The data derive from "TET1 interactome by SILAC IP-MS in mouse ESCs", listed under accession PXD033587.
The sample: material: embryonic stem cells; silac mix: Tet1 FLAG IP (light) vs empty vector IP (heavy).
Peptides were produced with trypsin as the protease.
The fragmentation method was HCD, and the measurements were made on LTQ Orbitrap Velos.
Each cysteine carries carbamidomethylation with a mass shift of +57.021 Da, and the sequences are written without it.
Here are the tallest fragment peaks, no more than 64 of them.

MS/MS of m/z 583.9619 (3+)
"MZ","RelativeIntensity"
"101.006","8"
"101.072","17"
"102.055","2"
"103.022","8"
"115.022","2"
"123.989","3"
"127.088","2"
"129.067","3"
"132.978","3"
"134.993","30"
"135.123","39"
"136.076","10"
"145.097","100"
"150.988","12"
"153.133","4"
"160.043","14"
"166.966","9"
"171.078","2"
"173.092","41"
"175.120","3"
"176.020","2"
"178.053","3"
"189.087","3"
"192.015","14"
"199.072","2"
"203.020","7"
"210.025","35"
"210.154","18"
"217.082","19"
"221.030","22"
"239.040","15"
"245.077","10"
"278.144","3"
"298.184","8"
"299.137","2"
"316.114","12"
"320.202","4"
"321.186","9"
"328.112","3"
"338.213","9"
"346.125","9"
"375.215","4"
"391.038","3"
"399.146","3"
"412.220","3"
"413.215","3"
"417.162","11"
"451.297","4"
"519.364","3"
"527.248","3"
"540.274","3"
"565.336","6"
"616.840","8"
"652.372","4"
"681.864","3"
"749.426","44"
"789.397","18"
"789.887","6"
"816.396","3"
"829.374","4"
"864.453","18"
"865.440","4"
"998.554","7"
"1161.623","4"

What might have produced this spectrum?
{"TATDEAYK(+6)DPSNLQGK(+6)": 0.99}

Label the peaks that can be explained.
153.133: y1
210.154: y2
338.213: y3
451.297: y4
565.336: y5
652.372: y6
749.426: y7
375.215: y7^2
864.453: y8
1161.623: y10
616.840: y11^2
789.397: y14^2
173.092: b2
135.123: y1-18
320.202: y3-18
321.186: y3-17
816.396: y15-17^2
145.097: a2
189.087: internal-TD-28
199.072: internal-TD-18
217.082: internal-TD
245.077: internal-DE
298.184: internal-YK(+6)
299.137: internal-PSN
316.114: internal-DEA
328.112: internal-TDE-18
346.125: internal-TDE
412.220: internal-PSNL
413.215: internal-YK(+6)D
417.162: internal-ATDE
540.274: internal-PSNLQ
101.072: imm(Q)
102.055: imm(E)
136.076: imm(Y)

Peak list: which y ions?
y1, y2, y3, y4, y5, y6, y7, y8, y10, y11 and y14.